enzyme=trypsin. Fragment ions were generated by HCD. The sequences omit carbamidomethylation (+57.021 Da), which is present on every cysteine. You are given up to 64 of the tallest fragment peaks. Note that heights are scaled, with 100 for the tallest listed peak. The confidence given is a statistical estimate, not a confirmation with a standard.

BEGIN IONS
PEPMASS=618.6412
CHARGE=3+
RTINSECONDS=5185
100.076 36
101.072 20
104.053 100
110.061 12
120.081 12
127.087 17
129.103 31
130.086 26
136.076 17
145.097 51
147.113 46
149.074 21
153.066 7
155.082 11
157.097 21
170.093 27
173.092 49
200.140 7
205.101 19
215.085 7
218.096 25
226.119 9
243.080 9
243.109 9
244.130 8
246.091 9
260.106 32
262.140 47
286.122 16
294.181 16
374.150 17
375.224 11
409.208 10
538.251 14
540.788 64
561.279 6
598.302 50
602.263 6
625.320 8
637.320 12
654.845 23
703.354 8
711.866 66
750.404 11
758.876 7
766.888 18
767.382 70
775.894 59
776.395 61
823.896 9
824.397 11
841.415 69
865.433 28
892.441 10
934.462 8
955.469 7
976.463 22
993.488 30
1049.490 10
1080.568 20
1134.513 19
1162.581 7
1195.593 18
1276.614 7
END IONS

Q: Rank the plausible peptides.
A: ATMQNLN(+0.98)DRLASYLDK
Confidence: very high, 99%

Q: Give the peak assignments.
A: 101.072 is Q immonium, 104.053 is M immonium, 129.103 is y1-18, 130.086 is y1-17, 136.076 is Y immonium, 145.097 is a2, 147.113 is y1, 155.082 is b2-18, 173.092 is b2, 243.109 is QN internal, 244.130 is y2-18, 260.106 is MQ internal, 262.140 is y2, 286.122 is b3-18, 374.150 is MQN internal, 375.224 is y3, 540.788 is y9^2+, 561.279 is y14^3+, 598.302 is y10^2+, 625.320 is y5, 654.845 is y11^2+, 703.354 is y12-17^2+, 711.866 is y12^2+, 766.888 is y13-18^2+, 767.382 is y13-17^2+, 775.894 is y13^2+, 776.395 is y13^2+ isotope, 841.415 is y14^2+, 1080.568 is y9, 1195.593 is y10